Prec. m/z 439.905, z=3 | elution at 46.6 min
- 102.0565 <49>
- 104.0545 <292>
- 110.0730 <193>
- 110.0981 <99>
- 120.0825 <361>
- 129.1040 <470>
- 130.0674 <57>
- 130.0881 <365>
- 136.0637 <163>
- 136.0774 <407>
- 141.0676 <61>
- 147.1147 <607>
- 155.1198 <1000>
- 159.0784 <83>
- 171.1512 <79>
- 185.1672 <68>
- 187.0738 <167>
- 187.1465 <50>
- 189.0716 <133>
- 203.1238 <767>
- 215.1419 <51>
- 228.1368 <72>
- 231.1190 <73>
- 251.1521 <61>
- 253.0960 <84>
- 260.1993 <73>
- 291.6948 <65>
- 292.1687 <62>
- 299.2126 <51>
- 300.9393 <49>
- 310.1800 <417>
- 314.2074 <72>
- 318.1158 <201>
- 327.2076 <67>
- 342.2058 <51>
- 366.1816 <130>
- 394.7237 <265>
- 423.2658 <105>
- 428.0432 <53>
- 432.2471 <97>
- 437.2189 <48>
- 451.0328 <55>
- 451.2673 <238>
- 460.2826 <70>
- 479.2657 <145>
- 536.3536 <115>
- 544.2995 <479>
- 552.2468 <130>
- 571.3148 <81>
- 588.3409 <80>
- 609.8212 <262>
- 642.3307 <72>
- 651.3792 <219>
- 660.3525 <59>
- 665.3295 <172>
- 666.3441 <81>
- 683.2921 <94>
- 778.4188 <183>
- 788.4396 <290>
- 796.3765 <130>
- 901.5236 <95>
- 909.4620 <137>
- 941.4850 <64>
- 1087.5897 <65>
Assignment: VMGELHDILYK
Posterior probability: 99%
Formula: C60H96N14O17S; Source protein: Ribonuclease R (rnr, A0A9Q3XT72); Species: Leuconostoc gasicomitatum; Residues whose order the peaks leave open: G3-E4
Fragment assignments: [(102.0565, "immonium E"), (104.0545, "immonium M"), (110.0730, "immonium H"), (129.1040, "y1-18"), (130.0881, "y1-17"), (136.0774, "immonium Y"), (147.1147, "y1"), (159.0784, "internal-GE-28"), (187.0738, "internal-GE"), (189.0716, "internal-MG"), (203.1238, "a2"), (231.1190, "b2"), (251.1521, "internal-LH"), (253.0960, "internal-HD"), (292.1687, "y2-18"), (310.1800, "y2"), (318.1158, "internal-MGE"), (342.2058, "internal-DIL"), (366.1816, "internal-LHD"), (394.7237, "y6^2"), (423.2658, "y3"), (437.2189, "internal-GELH"), (451.2673, "y7^2"), (479.2657, "internal-LHDI"), (536.3536, "y4"), (544.2995, "y9^2"), (609.8212, "y10^2"), (651.3792, "y5"), (788.4396, "y6"), (901.5236, "y7"), (1087.5897, "y9")]

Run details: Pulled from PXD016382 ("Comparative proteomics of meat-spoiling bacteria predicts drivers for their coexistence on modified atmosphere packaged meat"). Digestion was done with trypsin. Acquisition: HCD on Q Exactive HF-X.